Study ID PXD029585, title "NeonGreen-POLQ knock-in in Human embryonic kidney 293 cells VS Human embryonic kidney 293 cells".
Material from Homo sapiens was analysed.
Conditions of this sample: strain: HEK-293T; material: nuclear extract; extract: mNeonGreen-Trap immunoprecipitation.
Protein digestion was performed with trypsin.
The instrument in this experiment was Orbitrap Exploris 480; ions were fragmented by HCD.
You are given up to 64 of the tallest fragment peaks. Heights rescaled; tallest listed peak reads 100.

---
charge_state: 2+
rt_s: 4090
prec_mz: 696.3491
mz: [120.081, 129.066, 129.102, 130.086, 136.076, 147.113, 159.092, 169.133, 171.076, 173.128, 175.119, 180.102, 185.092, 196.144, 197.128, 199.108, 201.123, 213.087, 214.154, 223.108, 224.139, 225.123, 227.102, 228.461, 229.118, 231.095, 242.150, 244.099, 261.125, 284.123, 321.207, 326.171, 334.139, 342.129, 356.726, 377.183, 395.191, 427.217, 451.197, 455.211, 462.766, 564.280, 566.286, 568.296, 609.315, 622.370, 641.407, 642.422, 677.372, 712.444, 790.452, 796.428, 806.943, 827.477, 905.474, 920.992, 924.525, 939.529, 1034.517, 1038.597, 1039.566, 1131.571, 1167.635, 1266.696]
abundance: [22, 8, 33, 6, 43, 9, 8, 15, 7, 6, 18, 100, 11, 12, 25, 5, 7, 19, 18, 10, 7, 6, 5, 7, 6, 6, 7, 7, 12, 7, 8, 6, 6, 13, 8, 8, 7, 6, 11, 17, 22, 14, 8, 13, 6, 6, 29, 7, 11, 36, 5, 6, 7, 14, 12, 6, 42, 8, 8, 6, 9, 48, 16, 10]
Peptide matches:
1) IM[+15.9949]PEDIIINCSK | very high
Formula: C59H102N14O20S2 | Error: +0.0 ppm | Matched intensity: 22% | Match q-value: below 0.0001 | From protein: DNA topoisomerase 1 (TOP1, P11387)
Peak identities: y1 147.113, y4 451.197, y5 564.280, y7 790.452, y8 905.474, y9 1034.517, y10 1131.571, y10++ 566.286, b2 261.125, y1-H2O 129.102, y1-NH3 130.086, b2-CH4SO 197.128
Probably co-isolated: QLTSYVGSVRPLVTELDPDAPIRQK (4+), giving b2 242.150, y5 641.407, y6 712.444, y7 827.477, y8 924.525